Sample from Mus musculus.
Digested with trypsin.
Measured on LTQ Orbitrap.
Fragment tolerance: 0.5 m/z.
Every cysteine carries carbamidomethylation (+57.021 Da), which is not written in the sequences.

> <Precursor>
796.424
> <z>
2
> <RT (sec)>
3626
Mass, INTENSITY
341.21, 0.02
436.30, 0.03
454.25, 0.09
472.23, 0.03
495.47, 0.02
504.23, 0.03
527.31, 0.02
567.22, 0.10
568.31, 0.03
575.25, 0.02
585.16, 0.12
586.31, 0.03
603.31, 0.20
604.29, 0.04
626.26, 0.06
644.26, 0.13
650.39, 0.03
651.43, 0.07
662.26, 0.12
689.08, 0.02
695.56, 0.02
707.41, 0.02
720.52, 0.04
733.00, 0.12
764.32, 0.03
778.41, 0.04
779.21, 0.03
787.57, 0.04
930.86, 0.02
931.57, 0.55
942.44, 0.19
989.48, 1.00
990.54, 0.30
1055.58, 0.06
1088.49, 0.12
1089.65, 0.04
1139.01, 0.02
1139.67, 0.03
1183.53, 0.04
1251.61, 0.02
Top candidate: AMSTLVPQGGPVLCR[Label:13C(6)] (99%)
Mods: a heavy SILAC label on R15
Molecular formula: C61[13C]6H116N20O20S2
Theoretical neutral mass: 1590.8317 Da
Share of listed intensity explained: 60%
Backbone bonds with an ion: 8 of 14
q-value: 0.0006
Source protein: Metastasis-associated protein MTA2 (Mta2, Q9R190)
Position in protein: 248-262
Precursor neutral mass: 1590.833 Da
Residues whose order the peaks leave open: A1-M2, S3-L5, P7-Q8, P11-V12, C14-R15
Fragment ions: y_2 341.21, y_3-18 436.30, y_3 454.25, y_9^2 495.47, b_5 504.23, a_6 575.25, b_6-18 585.16, b_6 603.31, b_6 M+1 604.29, y_5 650.39, y_13^2 695.56, y_6 707.41, y_7 764.32, p-18^2 787.57, b_10 942.44, y_9 989.48, y_9 M+1 990.54, y_10 1088.49, y_10 M+1 1089.65, b_13 1251.61